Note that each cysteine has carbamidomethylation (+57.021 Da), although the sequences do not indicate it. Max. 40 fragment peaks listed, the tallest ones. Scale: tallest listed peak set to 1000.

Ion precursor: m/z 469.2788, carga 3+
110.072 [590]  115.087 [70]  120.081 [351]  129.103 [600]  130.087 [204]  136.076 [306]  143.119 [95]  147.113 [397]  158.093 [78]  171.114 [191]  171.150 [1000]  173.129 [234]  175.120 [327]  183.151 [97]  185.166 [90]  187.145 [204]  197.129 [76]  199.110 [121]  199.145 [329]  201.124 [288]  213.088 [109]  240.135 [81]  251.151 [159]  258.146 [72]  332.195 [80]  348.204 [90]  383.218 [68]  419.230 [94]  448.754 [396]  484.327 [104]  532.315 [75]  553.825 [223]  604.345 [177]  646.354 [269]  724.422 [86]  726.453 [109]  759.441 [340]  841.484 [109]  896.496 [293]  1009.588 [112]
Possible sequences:
#1 VVTPLHINLSGQK (prob. 0.99)
Molecular formula: C63H108N18O18 | Cleavages seen: 10 of 12 | Source protein: Disks large homolog 5 (DLG5, Q8TDM6) | Location: 716-728 | Organism: Homo sapiens | Observed mass: 1404.815 Da
Identified fragments:
immonium H	110.072
y1-H2O	129.103
y1-NH3	130.087
y1	147.113
internal-TP-CO	171.114
a2	171.150
internal-VT-CO	173.129
internal-TP	199.110
b2	199.145
internal-VT	201.124
internal-LH	251.151
y2-NH3	258.146
y3	332.195
internal-PLH	348.204
y4	419.230
y8++	448.754
y5	532.315
y10++	553.825
y11++	604.345
y6	646.354
y7	759.441
y8	896.496
y9	1009.588

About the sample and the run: The analysed material came from Homo sapiens. Experimental condition: material: integrin adhesion complexes from keratinocytes; time: 72 h culture; extract: DTBP-crosslinked integrin adhesion complex isolation, in-gel trypsin digestion. The proteins were cleaved with trypsin. The instrument in this experiment was Q Exactive HF.